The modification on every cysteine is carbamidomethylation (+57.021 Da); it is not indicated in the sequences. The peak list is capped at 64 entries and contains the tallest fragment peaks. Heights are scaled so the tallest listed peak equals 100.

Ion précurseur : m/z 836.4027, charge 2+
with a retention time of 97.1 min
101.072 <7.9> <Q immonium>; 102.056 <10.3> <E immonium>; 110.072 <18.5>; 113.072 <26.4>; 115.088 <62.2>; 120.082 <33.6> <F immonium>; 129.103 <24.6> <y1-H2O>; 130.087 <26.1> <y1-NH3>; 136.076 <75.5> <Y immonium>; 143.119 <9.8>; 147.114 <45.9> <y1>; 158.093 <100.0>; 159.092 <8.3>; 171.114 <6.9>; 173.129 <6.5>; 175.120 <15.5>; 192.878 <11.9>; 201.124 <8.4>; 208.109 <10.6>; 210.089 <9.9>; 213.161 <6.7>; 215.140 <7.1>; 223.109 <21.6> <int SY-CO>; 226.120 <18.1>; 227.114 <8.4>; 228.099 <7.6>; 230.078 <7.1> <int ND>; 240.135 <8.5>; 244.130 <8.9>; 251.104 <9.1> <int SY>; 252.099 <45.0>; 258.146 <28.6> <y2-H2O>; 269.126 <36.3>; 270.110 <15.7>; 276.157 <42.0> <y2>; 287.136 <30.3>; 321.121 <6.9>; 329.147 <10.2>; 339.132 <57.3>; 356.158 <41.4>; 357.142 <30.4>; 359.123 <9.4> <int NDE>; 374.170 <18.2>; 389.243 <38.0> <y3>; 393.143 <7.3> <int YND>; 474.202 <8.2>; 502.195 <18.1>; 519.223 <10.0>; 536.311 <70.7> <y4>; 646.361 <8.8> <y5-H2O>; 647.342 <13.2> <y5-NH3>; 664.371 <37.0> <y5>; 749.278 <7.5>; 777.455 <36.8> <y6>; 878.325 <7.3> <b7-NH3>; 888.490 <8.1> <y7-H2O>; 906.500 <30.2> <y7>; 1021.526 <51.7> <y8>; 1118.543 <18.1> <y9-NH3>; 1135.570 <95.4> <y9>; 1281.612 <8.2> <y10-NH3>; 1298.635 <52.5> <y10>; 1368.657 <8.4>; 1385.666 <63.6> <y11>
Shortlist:
1. [+43.0058]-SRSYNDELQFLEK 99%
Elemental formula: C72H110N20O26
Monoisotopic mass: 1670.7900 Da
Mass error: +0.5 ppm
Intensity explained: 56%
Protein: RNA-splicing ligase RtcB homolog (RTCB, Q9Y3I0)
Residues: 2-14
Protein's organism: Homo sapiens
Order not shown by the fragments: S1-R2

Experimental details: Biological source: Homo sapiens. Experimental condition: material: saliva; clinical group: healthy; fraction: 3. enzyme=trypsin. The fragments were produced by HCD.